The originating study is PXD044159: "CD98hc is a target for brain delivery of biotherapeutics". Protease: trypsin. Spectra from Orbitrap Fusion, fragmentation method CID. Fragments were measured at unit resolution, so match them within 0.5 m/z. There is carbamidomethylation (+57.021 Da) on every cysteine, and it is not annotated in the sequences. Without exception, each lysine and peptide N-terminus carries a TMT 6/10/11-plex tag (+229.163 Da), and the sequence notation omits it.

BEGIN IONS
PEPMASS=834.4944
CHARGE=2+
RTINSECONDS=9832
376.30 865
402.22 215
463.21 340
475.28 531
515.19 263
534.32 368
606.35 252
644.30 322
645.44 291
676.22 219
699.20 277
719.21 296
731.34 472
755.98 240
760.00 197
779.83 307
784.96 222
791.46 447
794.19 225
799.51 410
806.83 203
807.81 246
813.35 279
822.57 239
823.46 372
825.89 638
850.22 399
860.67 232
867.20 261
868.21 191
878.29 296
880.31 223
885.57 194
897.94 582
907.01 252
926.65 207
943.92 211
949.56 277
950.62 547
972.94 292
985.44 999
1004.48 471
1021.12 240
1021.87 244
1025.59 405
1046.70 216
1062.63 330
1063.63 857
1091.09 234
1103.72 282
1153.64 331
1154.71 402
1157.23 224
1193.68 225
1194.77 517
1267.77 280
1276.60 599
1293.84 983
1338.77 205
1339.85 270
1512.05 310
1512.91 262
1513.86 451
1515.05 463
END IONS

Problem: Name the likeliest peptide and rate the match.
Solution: TAIESFALMVK (confidence 99%)

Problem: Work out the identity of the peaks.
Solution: y1 +K = 376.30; y2 +V = 475.28; y3 +M = 606.35; y8 = 1153.64; b2 +TA = 402.22; b3 +I = 515.19; b4 +E = 644.30; b5 +S = 731.34; b7 +FA = 949.56; b8 +L = 1062.63; b9 +M = 1193.68

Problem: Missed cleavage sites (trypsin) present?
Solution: Missed cleavages: none.

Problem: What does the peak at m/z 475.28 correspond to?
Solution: m/z 475.28 is labelled y2, which refers to the last 2 residues (VK), charge 1+.

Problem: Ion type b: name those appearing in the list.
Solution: b2, b3, b4, b5, b7, b8 and b9.